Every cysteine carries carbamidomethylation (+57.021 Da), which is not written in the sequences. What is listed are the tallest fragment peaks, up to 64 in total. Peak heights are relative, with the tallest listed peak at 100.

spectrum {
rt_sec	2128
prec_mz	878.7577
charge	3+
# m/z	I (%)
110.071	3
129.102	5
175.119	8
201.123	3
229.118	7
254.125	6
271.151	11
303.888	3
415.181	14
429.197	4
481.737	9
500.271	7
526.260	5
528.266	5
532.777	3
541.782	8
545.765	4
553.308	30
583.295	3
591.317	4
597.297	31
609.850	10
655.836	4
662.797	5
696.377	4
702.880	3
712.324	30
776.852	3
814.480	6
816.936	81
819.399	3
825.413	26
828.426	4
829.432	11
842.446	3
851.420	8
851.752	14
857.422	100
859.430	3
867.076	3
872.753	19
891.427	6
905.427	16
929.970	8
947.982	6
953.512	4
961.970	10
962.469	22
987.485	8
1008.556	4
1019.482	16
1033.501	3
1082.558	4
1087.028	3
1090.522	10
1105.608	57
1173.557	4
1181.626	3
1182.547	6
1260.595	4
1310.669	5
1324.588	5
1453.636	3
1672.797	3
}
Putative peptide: NRPGSALEKEVESM(ox)GAHLN(deam)AYSTR 0.99
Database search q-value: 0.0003; Organism: Homo sapiens
Marked peaks: 857.422 (prec-64^3), 597.297 (y5), 712.324 (y6), 825.413 (b8), 962.469 (y8), 872.753 (prec-18^3), 1019.482 (b19^2), 905.427 (b17^2), 271.151 (b2), 961.970 (b18^2), 1090.522 (y10), 481.737 (y8^2), 175.119 (y1), 541.782 (b10^2), 500.271 (int LEKE), 229.118 (int EV), 1182.547 (y22^2), 254.125 (b2-17), 662.797 (y12^2), 1310.669 (b12), 526.260 (y4), 1324.588 (y12), 545.765 (y10^2), 591.317 (b11^2), 1173.557 (y22-18^2), 953.512 (b9), 655.836 (b12^2), 696.377 (b7), 1082.558 (b10), 1260.595 (y23^2), 1181.626 (b11), 1672.797 (b16), 201.123 (int EV-28), 110.071 (H immonium), 532.777 (b10-18^2), 1453.636 (y13), 1033.501 (y9), 583.295 (b6), 776.852 (y14^2)

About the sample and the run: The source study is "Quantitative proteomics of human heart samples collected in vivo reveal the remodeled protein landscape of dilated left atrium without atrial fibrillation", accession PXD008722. Origin (species): Homo sapiens. Peptides were produced with trypsin as the protease. Spectra were recorded on Q Exactive using HCD fragmentation.